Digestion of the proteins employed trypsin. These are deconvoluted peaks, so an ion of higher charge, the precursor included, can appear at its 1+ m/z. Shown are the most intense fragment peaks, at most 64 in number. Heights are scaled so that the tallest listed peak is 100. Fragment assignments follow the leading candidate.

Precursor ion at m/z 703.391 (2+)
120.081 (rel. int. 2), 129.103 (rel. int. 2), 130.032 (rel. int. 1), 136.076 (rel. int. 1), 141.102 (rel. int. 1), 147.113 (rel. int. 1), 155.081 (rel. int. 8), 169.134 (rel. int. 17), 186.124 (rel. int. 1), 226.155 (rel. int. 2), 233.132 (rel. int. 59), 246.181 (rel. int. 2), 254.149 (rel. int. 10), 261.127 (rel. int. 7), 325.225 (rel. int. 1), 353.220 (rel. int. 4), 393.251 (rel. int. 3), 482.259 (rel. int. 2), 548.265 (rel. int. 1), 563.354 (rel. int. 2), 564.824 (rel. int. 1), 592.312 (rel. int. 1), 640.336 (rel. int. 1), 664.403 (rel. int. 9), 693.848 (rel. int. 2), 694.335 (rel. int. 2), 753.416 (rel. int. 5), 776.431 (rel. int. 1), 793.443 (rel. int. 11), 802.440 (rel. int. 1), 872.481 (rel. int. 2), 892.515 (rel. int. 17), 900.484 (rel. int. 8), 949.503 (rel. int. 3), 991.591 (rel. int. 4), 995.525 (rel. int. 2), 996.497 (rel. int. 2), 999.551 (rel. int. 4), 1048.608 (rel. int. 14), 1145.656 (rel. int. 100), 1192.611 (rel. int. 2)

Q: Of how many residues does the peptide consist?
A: 13 amino acid residues.

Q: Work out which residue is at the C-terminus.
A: That is lysine (K).

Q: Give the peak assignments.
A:
147.113	y1
246.181	y2
393.251	y3
563.354	y5
664.403	y6
793.443	y7
892.515	y8
991.591	y9
1048.608	y10
1145.656	y11
261.127	b2
129.103	y1-H2O
564.824	y11-NH3++
995.525	b10-H2O
233.132	a2
155.081	int. PG
254.149	int. PGV
353.220	int. PGVV
482.259	int. PGVVE
120.081	F immonium

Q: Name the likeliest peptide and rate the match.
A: M[Oxidation]IPGVVETGLFVK
Estimated probability: 0.99
Next best: none in contention

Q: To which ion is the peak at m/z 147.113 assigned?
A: What appears at m/z 147.113 is y1, namely the last residue (K), charge 1+.

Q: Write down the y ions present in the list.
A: y1, y2, y3, y5, y6, y7, y8, y9, y10 and y11.

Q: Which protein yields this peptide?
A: ribose-5-phosphate isomerase (LOC113508342, A0A7E5X385, Trichoplusia ni), residues 232 to 244.

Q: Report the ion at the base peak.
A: Assignment for m/z 1145.656: y11, i.e. the last 11 residues (PGVVETGLFVK), charge 1+.